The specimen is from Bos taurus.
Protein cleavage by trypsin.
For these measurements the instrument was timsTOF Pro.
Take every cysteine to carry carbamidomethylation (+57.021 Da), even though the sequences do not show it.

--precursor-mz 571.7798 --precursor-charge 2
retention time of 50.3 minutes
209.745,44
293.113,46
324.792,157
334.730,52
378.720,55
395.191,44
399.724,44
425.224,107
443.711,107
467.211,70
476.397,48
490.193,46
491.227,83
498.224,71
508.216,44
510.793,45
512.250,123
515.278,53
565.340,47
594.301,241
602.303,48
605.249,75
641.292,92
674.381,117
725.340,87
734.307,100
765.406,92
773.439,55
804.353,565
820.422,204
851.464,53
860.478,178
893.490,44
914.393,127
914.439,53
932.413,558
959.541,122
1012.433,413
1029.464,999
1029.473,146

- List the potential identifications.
  LPQYESFMK
Estimated probability: 99%

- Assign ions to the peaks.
  804.353 y(6), 932.413 y(7), 1012.433 y(8)-NH3, 1029.473 y(8), 512.250 y(4), 425.224 y(3), 641.292 y(5), 605.249 PQYES internal

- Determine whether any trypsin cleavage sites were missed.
  Missed sites: 0.

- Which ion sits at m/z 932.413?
  What appears at m/z 932.413 is y(7), namely the last 7 residues (QYESFMK), charge 1+.